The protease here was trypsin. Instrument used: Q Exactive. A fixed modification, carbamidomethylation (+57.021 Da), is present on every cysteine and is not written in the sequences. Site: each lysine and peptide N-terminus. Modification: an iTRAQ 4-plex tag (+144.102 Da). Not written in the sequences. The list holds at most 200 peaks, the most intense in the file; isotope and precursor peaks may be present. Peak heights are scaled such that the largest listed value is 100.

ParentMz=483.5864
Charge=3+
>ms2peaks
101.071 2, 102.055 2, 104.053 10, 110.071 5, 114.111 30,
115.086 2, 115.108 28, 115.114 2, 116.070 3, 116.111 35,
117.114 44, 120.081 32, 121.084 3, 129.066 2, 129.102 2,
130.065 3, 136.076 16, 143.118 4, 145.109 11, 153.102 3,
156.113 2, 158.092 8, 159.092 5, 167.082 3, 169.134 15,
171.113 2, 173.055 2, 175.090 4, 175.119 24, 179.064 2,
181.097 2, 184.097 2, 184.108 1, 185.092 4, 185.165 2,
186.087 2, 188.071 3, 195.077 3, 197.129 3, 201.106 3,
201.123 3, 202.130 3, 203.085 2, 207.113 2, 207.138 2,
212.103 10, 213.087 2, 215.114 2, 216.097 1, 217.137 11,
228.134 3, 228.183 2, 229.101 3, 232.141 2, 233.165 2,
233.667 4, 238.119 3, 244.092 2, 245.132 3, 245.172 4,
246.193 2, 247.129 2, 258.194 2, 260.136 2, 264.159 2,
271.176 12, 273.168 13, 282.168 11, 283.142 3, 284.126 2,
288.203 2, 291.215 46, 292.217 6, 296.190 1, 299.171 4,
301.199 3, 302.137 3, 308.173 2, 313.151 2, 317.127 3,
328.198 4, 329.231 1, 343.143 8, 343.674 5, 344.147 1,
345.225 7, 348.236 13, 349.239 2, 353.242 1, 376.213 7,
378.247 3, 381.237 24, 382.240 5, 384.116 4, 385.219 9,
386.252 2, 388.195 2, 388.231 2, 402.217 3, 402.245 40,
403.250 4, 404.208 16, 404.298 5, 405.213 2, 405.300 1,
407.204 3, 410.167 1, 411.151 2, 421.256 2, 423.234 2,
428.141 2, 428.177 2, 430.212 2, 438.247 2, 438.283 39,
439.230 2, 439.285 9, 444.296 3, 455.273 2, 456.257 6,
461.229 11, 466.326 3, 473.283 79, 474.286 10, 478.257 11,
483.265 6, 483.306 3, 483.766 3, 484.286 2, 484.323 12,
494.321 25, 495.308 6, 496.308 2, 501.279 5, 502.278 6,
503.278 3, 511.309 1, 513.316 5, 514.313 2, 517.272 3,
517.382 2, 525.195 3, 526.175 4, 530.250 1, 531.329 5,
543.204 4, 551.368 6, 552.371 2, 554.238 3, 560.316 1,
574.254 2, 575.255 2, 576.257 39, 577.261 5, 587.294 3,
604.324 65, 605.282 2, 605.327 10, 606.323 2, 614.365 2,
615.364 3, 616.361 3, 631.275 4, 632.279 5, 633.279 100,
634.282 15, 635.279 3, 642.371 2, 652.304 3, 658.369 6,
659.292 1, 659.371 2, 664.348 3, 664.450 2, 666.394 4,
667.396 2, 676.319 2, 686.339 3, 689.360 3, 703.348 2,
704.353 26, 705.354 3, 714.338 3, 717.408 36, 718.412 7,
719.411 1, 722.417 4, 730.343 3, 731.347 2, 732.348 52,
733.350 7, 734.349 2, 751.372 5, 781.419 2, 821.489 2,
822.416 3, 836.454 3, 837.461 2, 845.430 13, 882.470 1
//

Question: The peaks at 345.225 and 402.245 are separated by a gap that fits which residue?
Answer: The peaks are 57.020 apart, matching glycine (G) with residue mass 57.021.

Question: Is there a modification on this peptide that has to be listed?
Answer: No, nothing to report.

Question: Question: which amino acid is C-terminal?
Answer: Arginine, R.

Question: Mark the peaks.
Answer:
y1 +R 175.119
y2 +I 288.203
y3 +G 345.225
y4 +G 402.245
y5 +A 473.283
y6 +M 604.324
y7 +L 717.408
b1 +G 202.130
b2 +A 273.168
b3 +M 404.208
b4 +G 461.229
b5 +D 576.257
b6 +G 633.279
b7 +V 732.348
b8 +L 845.430
y1-NH3 158.092
y2-NH3 271.176
y3-NH3 328.198
y4-NH3 385.219
y5-NH3 456.257
y6-NH3 587.294
b7-H2O 714.338
a2 245.172
a3 376.213
a6 605.282
a7 704.353
internal AG-CO 101.071
internal AG 129.066
internal GI-CO 143.118
internal GI 171.113
internal GD 173.055
internal AM-CO 175.090
internal AGG 186.087
internal AM 203.085
internal LM-CO 217.137
internal GGI 228.134
internal LM 245.132
internal AGGI 299.171
internal MAGG 317.127
Imm-M 104.053
tag ion 145.109
tag reporter 114.111
tag reporter 115.108
tag reporter 115.114
tag reporter 116.111
tag reporter 117.114
y4 isotope 403.250
b3 isotope 405.213
y5 isotope 474.286
b5 isotope 577.261
y6 isotope 605.327
b6 isotope 634.282
a7 isotope 705.354
y7 isotope 718.412
y7 2nd isotope 719.411
b7 isotope 733.350
b7 2nd isotope 734.349

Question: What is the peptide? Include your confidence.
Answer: {"GAMGDGVLMAGGIR": 0.99}

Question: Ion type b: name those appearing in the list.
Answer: b1, b2, b3, b4, b5, b6, b7 and b8.